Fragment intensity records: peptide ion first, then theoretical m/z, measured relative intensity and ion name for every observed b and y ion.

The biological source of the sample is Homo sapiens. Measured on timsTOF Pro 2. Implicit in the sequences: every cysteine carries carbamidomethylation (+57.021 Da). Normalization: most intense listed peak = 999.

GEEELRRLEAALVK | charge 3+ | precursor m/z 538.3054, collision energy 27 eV
246.181 453 y_2
430.302 312 y_4
435.725 638 b_7++
501.340 185 y_5
556.788 572 b_9++
584.880 334 y_10++
592.307 528 b_10++
627.826 502 b_11++
630.382 524 y_6
684.367 999 b_12++
733.902 827 b_13++

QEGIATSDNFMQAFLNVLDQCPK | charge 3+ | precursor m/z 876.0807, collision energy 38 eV
244.166 477 y_2
258.108 602 b_2
404.196 574 y_3
428.214 518 b_4
487.242 445 y_8++
499.251 197 b_5
532.255 329 y_4
543.784 429 y_9++
600.299 309 b_6
617.318 425 y_10++
647.282 831 y_5
716.866 498 y_12++
760.366 526 y_6
802.358 289 b_8
859.434 305 y_7
916.401 189 b_9
973.477 999 y_8
1063.469 401 b_10
1064.495 397 y_18++
1086.561 317 y_9
1100.014 273 y_19++
1194.510 225 b_11
1233.630 429 y_10
1304.667 249 y_11
1322.568 221 b_12
1393.605 245 b_13
1432.725 176 y_12
1540.674 152 b_14

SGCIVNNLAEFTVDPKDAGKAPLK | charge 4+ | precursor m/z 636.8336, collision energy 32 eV
305.091 198 b_3
357.250 235 y_3
418.175 373 b_4
428.287 206 y_4
464.285 320 y_9++
512.811 586 y_10++
517.244 178 b_5
556.382 162 y_5
570.325 116 y_11++
613.403 202 y_6
619.859 321 y_12++
631.287 176 b_6
670.383 167 y_13++
684.440 141 y_7
743.917 211 y_14++
745.330 999 b_7
799.467 233 y_8
808.438 759 y_15++
843.957 277 y_16++
858.414 130 b_8
873.430 127 b_16++
900.499 208 y_17++
927.562 176 y_9
929.451 151 b_9
957.520 279 y_18++
966.462 40 b_18++
1014.542 151 y_19++
1024.615 154 y_10
1058.494 202 b_10
1064.076 162 y_20++
1139.642 196 y_11
1143.065 217 b_22++
1238.710 59 y_12
1339.758 147 y_13

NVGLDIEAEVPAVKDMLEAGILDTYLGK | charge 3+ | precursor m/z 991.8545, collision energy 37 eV
271.140 569 b_3
317.218 579 y_3
384.224 685 b_4
480.282 590 y_4
499.251 393 b_5
590.316 749 y_11++
612.335 999 b_6
696.356 531 y_6
741.378 133 b_7
809.440 404 y_7
812.415 473 b_8
833.940 542 y_15++
841.427 558 b_16++
897.969 718 b_17++
922.524 648 y_8
941.457 441 b_9
962.490 521 b_18++
967.519 696 y_18++
979.546 505 y_9
998.009 659 b_19++
1017.053 446 y_19++
1026.520 547 b_20++
1040.526 659 b_10
1050.583 377 y_10
1081.574 494 y_20++
1117.093 478 y_21++
1139.604 383 b_22++
1179.626 308 y_11
1181.614 494 y_22++
1292.710 319 y_12
1295.670 935 y_24++
1307.684 202 b_13
1380.722 372 y_26++
1385.715 361 b_26++

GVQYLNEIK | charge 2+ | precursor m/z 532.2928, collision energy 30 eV
260.197 83 y_2
285.156 225 b_3
389.239 405 y_3
448.219 268 b_4
503.282 885 y_4
561.303 144 b_5
616.366 700 y_5
779.430 999 y_6
804.389 126 b_7
907.488 301 y_7

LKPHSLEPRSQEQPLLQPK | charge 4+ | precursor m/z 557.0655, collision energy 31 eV
244.166 633 y_2
348.226 798 y_6++
403.232 783 b_7++
476.298 999 b_4
485.308 920 y_4
540.806 949 y_9++
563.330 597 b_5
598.392 791 y_5
695.445 920 y_6
701.875 805 b_12++
710.899 611 y_12++
765.905 762 b_13++
775.420 812 y_13++
805.457 101 b_7
814.431 697 b_14++
823.504 510 y_7
831.962 697 y_14++
870.973 733 b_15++
952.546 309 y_8

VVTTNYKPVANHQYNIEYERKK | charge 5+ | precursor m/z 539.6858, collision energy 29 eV
362.211 699 y_5++
540.296 539 y_8++
560.352 305 y_4
685.857 999 y_10++
723.415 929 y_5
754.386 441 y_11++
846.926 431 y_13++
852.457 328 y_6
944.987 774 y_15++
965.541 258 y_7
1009.034 347 y_16++
1079.584 554 y_8
1090.566 380 y_17++
1242.648 244 y_9
1507.765 117 y_11

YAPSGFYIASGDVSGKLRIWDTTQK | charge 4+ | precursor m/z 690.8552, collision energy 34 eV
235.108 479 b_2
477.267 577 y_4
592.294 221 y_5
623.282 124 b_6
673.383 876 y_11++
716.899 124 y_12++
766.433 330 y_13++
778.373 345 y_6
823.947 530 y_14++
852.457 664 y_15++
891.457 505 y_7
895.973 505 y_16++
931.492 999 y_17++
988.034 510 y_18++
1069.566 639 y_19++
1171.611 330 y_21++
1215.127 474 y_22++
1345.759 51 y_11
1432.791 278 y_12

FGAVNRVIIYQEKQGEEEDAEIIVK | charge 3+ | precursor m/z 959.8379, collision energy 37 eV
472.349 369 y_4
695.878 529 b_12++
744.383 999 y_13++
857.499 638 b_8
970.583 814 b_9
1045.541 781 y_9
1261.705 479 b_11
1359.664 621 y_12
1366.201 403 b_24++
1390.748 294 b_12

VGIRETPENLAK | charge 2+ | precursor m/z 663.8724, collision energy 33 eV
218.150 673 y_2
331.234 921 y_3
445.277 737 y_4
574.320 864 y_5
656.373 999 b_6
671.372 439 y_6
772.420 815 y_7
882.468 949 b_8
901.463 879 y_8
996.511 524 b_9
1109.595 163 b_10
1180.632 383 b_11

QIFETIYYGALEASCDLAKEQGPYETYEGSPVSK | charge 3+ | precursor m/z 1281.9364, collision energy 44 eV
430.266 931 y_4
517.298 800 y_5
518.261 493 b_4
574.320 198 y_6
619.309 691 b_5
703.362 999 y_7
732.393 164 b_6
835.881 753 y_15++
866.425 404 y_8
895.456 568 b_7
899.928 664 y_16++
935.447 698 y_17++
967.473 452 y_9
1058.519 534 b_8
1115.541 787 b_9
1173.034 800 y_21++
1244.589 862 b_22++
1273.074 322 y_23++
1393.645 335 y_26++
1413.653 130 y_13
1428.705 62 b_12
1475.177 438 y_27++
1499.742 568 b_13
1556.708 335 y_28++
1664.255 356 b_29++